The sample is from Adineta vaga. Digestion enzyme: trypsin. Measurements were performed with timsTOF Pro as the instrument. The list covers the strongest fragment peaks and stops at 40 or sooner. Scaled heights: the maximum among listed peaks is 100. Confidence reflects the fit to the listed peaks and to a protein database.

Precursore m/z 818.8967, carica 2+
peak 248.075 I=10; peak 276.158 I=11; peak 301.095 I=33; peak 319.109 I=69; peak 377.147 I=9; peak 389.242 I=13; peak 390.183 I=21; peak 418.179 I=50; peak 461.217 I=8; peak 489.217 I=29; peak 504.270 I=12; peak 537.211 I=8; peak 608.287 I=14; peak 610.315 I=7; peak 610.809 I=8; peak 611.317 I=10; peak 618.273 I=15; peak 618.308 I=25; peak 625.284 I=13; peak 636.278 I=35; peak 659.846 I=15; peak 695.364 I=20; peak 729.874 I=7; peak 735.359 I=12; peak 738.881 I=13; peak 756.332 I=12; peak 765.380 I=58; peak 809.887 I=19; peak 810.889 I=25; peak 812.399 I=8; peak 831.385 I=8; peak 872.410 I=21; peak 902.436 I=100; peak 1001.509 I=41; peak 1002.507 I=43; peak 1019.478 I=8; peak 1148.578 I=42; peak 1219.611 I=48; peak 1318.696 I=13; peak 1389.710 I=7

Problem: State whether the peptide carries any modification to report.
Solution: Yes, the following: carbamidomethylation on C1.

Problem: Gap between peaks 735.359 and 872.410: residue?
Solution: Difference 137.051, in line with histidine (H) (residue mass 137.059).

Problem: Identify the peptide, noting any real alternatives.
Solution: C[Carbamidomethyl]SAVAFVHFNDLEK, firm, 99%

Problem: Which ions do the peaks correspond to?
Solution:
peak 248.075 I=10 b2+; peak 276.158 I=11 y2+; peak 301.095 I=33 b3-H2O+; peak 319.109 I=69 b3+; peak 377.147 I=9 internal-FND; peak 389.242 I=13 y3+; peak 390.183 I=21 a4+; peak 418.179 I=50 b4+; peak 461.217 I=8 a5+; peak 489.217 I=29 b5+; peak 504.270 I=12 y4+; peak 537.211 I=8 ?; peak 608.287 I=14 a6+; peak 610.315 I=7 y10++; peak 610.809 I=8 ?; peak 611.317 I=10 ?; peak 618.273 I=15 b6-H2O+; peak 618.308 I=25 y5+; peak 625.284 I=13 ?; peak 636.278 I=35 b6+; peak 659.846 I=15 y11++; peak 695.364 I=20 y12++; peak 729.874 I=7 y13-H2O++; peak 735.359 I=12 b7+; peak 738.881 I=13 y13++; peak 756.332 I=12 ?; peak 765.380 I=58 y6+; peak 809.887 I=19 prec-H2O++; peak 810.889 I=25 ?; peak 812.399 I=8 ?; peak 831.385 I=8 ?; peak 872.410 I=21 b8+; peak 902.436 I=100 y7+; peak 1001.509 I=41 y8+; peak 1002.507 I=43 y8+ 13C; peak 1019.478 I=8 b9+; peak 1148.578 I=42 y9+; peak 1219.611 I=48 y10+; peak 1318.696 I=13 y11+; peak 1389.710 I=7 y12+

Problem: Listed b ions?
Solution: b2, b3, b4, b5, b6, b7, b8 and b9.